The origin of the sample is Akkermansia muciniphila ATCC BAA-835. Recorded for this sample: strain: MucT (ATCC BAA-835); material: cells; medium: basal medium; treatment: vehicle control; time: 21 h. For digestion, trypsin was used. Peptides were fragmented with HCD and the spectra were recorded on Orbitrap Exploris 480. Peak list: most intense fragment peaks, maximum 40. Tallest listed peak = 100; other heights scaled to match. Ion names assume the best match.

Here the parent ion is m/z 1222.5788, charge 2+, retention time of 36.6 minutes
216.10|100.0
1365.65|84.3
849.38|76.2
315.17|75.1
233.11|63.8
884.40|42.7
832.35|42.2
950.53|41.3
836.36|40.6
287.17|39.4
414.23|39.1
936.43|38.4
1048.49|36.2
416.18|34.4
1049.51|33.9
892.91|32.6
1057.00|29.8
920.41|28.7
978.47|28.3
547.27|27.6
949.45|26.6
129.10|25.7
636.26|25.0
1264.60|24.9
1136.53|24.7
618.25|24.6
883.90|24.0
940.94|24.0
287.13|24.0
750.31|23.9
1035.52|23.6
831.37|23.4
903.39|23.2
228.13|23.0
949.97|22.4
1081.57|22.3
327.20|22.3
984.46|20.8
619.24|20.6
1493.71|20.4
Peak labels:
216.10 b2
228.13 AGV internal
233.11 y2
287.13 b3
315.17 SAGV internal
327.20 AGVV internal
416.18 b4
547.27 y6
618.25 b6-18
619.24 b6-17
636.26 b6
750.31 b7
831.37 b8-18
832.35 b8-17
836.36 b15(2+)
849.38 b8
883.90 b16-18(2+)
884.40 b16-17(2+)
892.91 b16(2+)
903.39 b9-17
920.41 b9
940.94 b17-17(2+)
949.45 b17(2+)
984.46 b18-17(2+)
1048.49 b20-17(2+)
1057.00 b20(2+)
1264.60 b12
Match: NTAEGYNVATDKYEDLLSAGVVD, 99%
PTMs: none
Molecular formula: C105H162N26O41
Calculated mass: 2443.1391 Da
Error: +1.6 ppm
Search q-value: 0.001
Protein match: Chaperonin GroEL (groEL, B2UKV8)
Residues: 472-494
Protein's organism: Akkermansia muciniphila
Termini: one end was not made by the enzyme